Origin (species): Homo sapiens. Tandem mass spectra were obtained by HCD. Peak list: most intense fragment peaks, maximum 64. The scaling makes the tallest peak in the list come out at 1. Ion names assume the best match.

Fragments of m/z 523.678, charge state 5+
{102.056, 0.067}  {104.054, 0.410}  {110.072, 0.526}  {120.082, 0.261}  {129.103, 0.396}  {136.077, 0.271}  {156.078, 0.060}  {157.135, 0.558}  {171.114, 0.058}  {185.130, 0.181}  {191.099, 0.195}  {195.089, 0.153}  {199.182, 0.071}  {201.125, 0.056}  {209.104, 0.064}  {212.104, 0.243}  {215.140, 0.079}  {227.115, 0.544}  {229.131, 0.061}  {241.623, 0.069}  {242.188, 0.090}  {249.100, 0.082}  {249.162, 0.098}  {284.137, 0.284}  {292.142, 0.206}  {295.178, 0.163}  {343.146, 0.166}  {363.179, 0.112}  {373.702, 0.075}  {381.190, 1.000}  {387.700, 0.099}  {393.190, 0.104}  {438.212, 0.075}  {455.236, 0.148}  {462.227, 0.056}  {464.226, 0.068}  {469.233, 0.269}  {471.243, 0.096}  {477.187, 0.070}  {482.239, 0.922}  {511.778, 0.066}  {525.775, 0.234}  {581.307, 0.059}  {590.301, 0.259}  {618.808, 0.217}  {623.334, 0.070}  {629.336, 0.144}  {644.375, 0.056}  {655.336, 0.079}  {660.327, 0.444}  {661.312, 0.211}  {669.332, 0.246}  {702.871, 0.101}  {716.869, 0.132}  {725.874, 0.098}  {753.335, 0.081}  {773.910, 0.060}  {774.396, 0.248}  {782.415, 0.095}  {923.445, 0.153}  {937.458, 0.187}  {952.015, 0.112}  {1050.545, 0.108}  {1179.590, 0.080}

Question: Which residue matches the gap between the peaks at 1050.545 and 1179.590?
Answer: They sit 129.045 apart, and that matches glutamate (E) (residue mass 129.043).

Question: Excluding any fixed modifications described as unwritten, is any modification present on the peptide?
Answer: Negative.

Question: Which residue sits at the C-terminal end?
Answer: A, alanine.

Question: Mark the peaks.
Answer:
227.115 y2
284.137 y3
381.190 y4
191.099 y4^2+
482.239 y5
241.623 y5^2+
581.307 y6
923.445 y9
462.227 y9^2+
185.130 b2
661.312 b6
774.396 b7
387.700 b7^2+
937.458 b8
469.233 b8^2+
1050.545 b9
525.775 b9^2+
1179.590 b10
590.301 b10^2+
618.808 b11^2+
669.332 b12^2+
725.874 b13^2+
782.415 b14^2+
952.015 b17^2+
209.104 y2-H2O
363.179 y4-H2O
464.226 y5-H2O
773.910 y15-H2O^2+
660.327 b12-H2O^2+
716.869 b13-H2O^2+
157.135 a2
195.089 int GH
201.125 int LS
212.104 int PN
215.140 int TL
242.188 int LK
292.142 int PGH
343.146 int PNM
393.190 int TPGH
471.243 int KPNM
477.187 int SDHH
102.056 imm. E
104.054 imm. M
110.072 imm. H
136.077 imm. Y

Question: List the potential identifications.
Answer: ALSDHHIYLEGTLLKPNMVTPGHA
Estimated probability: 0.99

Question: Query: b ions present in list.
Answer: b2, b6, b7, b8, b9, b10, b11, b12, b13, b14 and b17.

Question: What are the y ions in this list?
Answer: y2, y3, y4, y5, y6 and y9.

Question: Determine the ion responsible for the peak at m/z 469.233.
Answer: What appears at m/z 469.233 is b8^2+, namely the first 8 residues (ALSDHHIY), charge 2+.

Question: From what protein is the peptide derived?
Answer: Fructose-bisphosphate aldolase A (ALDOA, P04075), residues 216 to 239.